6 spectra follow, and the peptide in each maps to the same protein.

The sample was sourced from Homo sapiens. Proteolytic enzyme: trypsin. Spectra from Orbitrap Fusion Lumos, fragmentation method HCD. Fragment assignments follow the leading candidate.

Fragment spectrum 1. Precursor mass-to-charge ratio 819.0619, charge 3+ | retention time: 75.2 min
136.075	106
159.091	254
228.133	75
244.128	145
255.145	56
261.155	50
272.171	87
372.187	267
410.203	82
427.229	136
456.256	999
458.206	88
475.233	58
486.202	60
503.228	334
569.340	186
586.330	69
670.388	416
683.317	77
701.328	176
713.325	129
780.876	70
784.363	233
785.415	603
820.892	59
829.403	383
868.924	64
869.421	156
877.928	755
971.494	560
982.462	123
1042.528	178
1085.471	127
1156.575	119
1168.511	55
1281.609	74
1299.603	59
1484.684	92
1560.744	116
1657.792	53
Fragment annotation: 456.256: y4; 877.928: y16^2; 785.415: y7; 971.494: y8; 670.388: y6; 829.403: y15^2; 503.228: b5; 372.187: b4; 159.091: W immonium; 569.340: y5; 1042.528: y9; 701.328: b7; 869.421: y16-NH3^2; 244.128: b3; 1156.575: y10; 1560.744: y14; 136.075: Y immonium; 1484.684: b15; 458.206: int. QMPT; 272.171: y2; 683.317: b7-H2O; 228.133: int. VQ; 780.876: y14^2; 868.924: y16-H2O^2; 486.202: b5-NH3; 1299.603: b13; 820.892: y15-NH3^2; 475.233: a5; 255.145: y2-NH3; 1657.792: y15
Peptide candidates:
* SGVQMPTPPPSGYNAWDTLPSPR (prob. 99%)

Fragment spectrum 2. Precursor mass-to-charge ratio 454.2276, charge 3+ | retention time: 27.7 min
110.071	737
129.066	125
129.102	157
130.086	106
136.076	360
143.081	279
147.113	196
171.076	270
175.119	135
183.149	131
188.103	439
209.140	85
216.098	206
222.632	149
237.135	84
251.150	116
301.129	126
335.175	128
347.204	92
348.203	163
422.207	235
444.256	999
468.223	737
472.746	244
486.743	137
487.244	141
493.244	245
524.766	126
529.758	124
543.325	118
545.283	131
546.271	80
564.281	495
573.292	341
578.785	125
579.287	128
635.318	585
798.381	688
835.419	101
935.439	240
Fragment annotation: 468.223: y9^2; 110.071: H immonium; 798.381: y8; 635.318: y7; 564.281: y6; 188.103: a2; 136.076: Y immonium; 573.292: y11^2; 143.081: int. AA; 493.244: y5; 935.439: y9; 422.207: y4; 216.098: b2; 147.113: y1; 348.203: int. PLH; 129.102: y1-H2O; 545.283: b5-H2O; 335.175: y3; 524.766: y10^2; 301.129: int. HY; 251.150: int. LH; 130.086: y1-NH3; 546.271: b5-NH3
Peptide candidates:
* NTPLHYAAASGMK (prob. 99%)

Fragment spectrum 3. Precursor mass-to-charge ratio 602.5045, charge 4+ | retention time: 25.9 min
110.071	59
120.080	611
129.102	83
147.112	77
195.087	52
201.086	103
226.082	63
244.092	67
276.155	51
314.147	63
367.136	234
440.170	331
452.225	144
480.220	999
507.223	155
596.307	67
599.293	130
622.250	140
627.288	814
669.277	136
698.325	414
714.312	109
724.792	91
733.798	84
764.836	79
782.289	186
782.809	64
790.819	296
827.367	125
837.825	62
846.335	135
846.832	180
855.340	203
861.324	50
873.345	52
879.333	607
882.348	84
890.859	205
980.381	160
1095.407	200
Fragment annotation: 480.220: b5; 627.288: b6; 120.080: F immonium; 879.333: y7; 698.325: b7; 440.170: y7^2; 790.819: y13^2; 367.136: b4; 890.859: y15^2; 855.340: y14^2; 1095.407: y9; 846.832: y14-NH3^2; 980.381: y8; 507.223: y4; 452.225: a5; 622.250: y5; 669.277: y11^2; 846.335: y14-H2O^2; 599.293: a6; 827.367: b8; 714.312: b13^2; 201.086: int. AE; 724.792: y12-H2O^2; 733.798: y12^2; 882.348: y15-NH3^2; 129.102: y1-H2O; 764.836: b14^2; 147.112: y1; 244.092: int. EN; 226.082: int. EN-H2O; 314.147: b6^2; 110.071: H immonium; 195.087: b2; 276.155: y2; 861.324: y7-H2O
Peptide candidates:
* HGGDLFAENENKDTPC(cam)DC(cam)AEK (prob. 99%)

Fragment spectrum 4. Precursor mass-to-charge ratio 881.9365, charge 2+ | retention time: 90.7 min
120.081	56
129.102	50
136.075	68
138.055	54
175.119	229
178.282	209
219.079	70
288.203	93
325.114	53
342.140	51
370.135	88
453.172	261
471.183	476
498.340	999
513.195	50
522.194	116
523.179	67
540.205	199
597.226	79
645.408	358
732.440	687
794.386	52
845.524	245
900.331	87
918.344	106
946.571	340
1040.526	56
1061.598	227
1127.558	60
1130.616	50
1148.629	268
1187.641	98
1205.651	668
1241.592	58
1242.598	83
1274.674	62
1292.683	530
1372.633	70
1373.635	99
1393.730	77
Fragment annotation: 498.340: y4; 732.440: y6; 1205.651: y11; 1292.683: y12; 471.183: b5; 645.408: y5; 946.571: y8; 1148.629: y10; 453.172: b5-H2O; 845.524: y7; 175.119: y1; 1061.598: y9; 540.205: b6-H2O; 918.344: b10; 1187.641: y11-H2O; 288.203: y2; 370.135: b4; 900.331: b10-H2O; 597.226: b7-H2O; 1393.730: y13; 1274.674: y12-H2O; 120.081: F immonium; 342.140: a4; 1130.616: y10-H2O
Peptide candidates:
* (pyro)-QGSNTSGSDTLSFPLLR (prob. 99%)

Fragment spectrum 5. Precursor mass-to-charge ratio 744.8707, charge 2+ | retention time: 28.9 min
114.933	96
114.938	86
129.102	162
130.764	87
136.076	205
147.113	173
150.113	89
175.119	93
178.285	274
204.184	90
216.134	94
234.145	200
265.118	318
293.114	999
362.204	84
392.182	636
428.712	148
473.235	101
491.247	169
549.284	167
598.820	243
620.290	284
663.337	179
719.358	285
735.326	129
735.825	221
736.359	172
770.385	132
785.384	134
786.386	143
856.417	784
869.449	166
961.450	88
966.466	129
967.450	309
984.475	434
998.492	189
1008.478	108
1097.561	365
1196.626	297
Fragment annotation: 293.114: b2; 856.417: y7; 392.182: b3; 984.475: y8; 1097.561: y9; 265.118: a2; 967.450: y8-NH3; 1196.626: y10; 719.358: y6; 620.290: y5; 598.820: y10^2; 136.076: Y immonium; 234.145: y2; 998.492: b8; 663.337: y11^2; 147.113: y1; 736.359: precursor-NH3^2; 491.247: y4; 549.284: y9^2; 869.449: b7; 129.102: y1-H2O; 428.712: y7^2; 770.385: b6; 966.466: y8-H2O; 473.235: y4-H2O; 216.134: y2-H2O; 362.204: y3
Peptide candidates:
* YEVIQHVEEQSK (prob. 99%)

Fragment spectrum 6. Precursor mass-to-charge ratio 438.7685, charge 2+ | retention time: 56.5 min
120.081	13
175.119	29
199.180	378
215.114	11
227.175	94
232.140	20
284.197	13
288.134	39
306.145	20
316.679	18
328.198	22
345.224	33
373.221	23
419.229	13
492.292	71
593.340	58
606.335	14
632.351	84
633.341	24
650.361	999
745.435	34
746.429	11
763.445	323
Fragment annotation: 650.361: y6; 199.180: a2; 763.445: y7; 227.175: b2; 632.351: y6-H2O; 492.292: y4; 593.340: y5; 288.134: int. GTF-H2O; 745.435: y7-H2O; 345.224: y3; 175.119: y1; 633.341: y6-NH3; 373.221: y7-H2O^2; 328.198: y3-NH3; 232.140: y2; 306.145: int. GTF; 316.679: y6-H2O^2; 284.197: b3; 419.229: int. LGTF; 120.081: F immonium; 215.114: y2-NH3
Peptide candidates:
* ILGTFLGR (prob. 99%)

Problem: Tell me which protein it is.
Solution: Ankyrin repeat and IBR domain-containing protein 1 (ANKIB1, Q9P2G1).

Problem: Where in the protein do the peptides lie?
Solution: ILGTFLGR (61-68), NTPLHYAAASGMK (146-158), HGGDLFAENENKDTPCDCAEK (167-187), SGVQMPTPPPSGYNAWDTLPSPR (284-306), QGSNTSGSDTLSFPLLR (436-452), YEVIQHVEEQSK (568-579).

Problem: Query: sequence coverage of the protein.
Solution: 9% of the protein: 94 of 1089 residues.